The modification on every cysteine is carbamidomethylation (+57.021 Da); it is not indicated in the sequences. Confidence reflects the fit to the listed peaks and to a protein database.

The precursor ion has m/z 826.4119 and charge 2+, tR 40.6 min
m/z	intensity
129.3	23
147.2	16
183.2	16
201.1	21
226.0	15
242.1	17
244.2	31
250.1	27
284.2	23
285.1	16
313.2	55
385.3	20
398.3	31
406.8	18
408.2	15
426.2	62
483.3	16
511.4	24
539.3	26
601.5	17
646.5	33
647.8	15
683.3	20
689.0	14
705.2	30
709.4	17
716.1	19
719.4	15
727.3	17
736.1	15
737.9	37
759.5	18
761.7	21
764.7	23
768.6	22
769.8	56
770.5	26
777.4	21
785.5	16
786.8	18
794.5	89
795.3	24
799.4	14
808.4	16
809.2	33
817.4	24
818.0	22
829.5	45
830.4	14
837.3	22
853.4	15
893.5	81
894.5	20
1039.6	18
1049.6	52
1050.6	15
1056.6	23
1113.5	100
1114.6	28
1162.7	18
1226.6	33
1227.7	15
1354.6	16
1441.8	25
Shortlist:
- IPSGAIGYPM(+15.99)TYTHK (0.99)
Molecular formula: C75H114N18O22S; Calculated monoisotopic mass: 1650.8076 Da; Share of listed intensity explained: 39%; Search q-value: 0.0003; Observed mass: 1650.809 Da; Order taken from the database: G4-A5, P9-Y12
Peaks accounted for: y1+ at 147.2, a2+ at 183.2, y2+ at 284.2, y3+ at 385.3, a5+ at 398.3, b5-H2O+ at 408.2, b5+ at 426.2, a6+ at 511.4, b6+ at 539.3, b8+ at 759.5, y14++ at 769.8, p-H2O++ at 817.4, y7+ at 893.5, y7+ isotope at 894.5, y8+ at 1056.6, y9+ at 1113.5, y9+ isotope at 1114.6, y10+ at 1226.6, y10+ isotope at 1227.7, y12+ at 1354.6, y13+ at 1441.8

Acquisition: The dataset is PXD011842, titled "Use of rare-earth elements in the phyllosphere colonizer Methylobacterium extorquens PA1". The biological source of the sample is Methylorubrum extorquens PA1. Digest: trypsin. Data were collected with HCD fragmentation on Orbitrap Fusion. Fragment masses are of low resolution, good to about 0.5 m/z.